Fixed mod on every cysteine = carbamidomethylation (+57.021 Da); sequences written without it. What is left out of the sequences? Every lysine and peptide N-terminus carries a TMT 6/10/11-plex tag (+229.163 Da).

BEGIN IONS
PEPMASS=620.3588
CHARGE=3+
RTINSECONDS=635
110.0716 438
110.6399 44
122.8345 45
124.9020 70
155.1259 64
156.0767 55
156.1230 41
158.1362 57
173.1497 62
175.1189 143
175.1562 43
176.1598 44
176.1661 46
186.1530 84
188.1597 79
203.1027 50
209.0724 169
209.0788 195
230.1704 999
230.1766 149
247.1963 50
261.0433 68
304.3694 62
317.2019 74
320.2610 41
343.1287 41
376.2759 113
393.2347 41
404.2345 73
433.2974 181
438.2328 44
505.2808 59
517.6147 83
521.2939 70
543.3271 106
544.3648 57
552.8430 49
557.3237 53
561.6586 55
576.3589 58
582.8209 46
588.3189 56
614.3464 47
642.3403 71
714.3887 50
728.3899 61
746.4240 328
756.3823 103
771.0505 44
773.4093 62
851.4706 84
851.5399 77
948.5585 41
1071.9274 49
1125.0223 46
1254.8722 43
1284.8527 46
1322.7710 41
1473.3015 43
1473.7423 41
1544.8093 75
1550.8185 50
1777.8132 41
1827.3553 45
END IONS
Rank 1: SSTHNKPSEGK 99%
PTMs: only the fixed ones | Monoisotopic mass: 1858.0517 Da | Matched intensity: 45% | Backbone bonds with an ion: 8 of 10 | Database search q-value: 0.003 | Observed mass: 1858.055 Da | Residues the ladder does not order: P7-E9
Marked peaks:
110.0716  immonium H
230.1704  intact tag
317.2019  b_1
376.2759  y_1
404.2345  b_2
433.2974  y_2
505.2808  b_3
557.3237  b_6++
614.3464  a_4
642.3403  b_4
728.3899  a_5
746.4240  y_5
756.3823  b_5

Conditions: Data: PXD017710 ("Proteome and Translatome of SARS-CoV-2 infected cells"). The sample analysed here came from Homo sapiens. The sample: run type: fraction series; material: cells; fraction: 7. The peptides result from digestion with trypsin. The instrument was Q Exactive HF, and the fragmentation method was HCD.